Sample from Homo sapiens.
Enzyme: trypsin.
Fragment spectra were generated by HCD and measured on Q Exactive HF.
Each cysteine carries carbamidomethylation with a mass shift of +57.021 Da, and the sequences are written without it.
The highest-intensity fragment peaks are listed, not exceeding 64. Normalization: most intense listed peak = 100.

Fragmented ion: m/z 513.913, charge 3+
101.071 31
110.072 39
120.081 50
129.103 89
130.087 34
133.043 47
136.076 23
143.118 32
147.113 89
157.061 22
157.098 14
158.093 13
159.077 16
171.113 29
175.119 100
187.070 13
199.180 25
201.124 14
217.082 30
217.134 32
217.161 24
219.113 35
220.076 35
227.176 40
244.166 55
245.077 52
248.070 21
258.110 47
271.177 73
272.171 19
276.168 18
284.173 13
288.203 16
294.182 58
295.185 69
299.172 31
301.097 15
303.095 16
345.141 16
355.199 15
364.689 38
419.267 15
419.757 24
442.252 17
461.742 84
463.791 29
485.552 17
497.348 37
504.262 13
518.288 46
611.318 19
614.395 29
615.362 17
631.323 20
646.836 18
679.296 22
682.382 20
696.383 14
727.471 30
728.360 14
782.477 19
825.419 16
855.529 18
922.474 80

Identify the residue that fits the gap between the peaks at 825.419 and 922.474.
Observed difference: 97.055. Matching residue: proline (P). Residue mass: 97.053.

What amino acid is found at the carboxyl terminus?
Lysine, written K.

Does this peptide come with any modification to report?
No, nothing to report.

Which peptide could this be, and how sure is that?
1. CSAADLPEHQGNLK (99%)

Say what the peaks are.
{"Q immonium": 101.071, "H immonium": 110.072, "y1-H2O": 129.103, "y1-NH3": 130.087, "a1": 133.043, "y1": 147.113, "a2": 220.076, "b2": 248.070, "int AAD": 258.110, "b3-H2O": 301.097, "int SAAD": 345.141, "y8++": 461.742, "y9++": 518.288, "y11++": 611.318, "y12++": 646.836, "y6": 696.383, "y7": 825.419, "y8": 922.474}
Probably mixed in: VAQILKEPK/2 at m/z 513.32, with b2 171.113, y2 244.166, b3 299.172, y6 727.471, b7 782.477, y7 855.529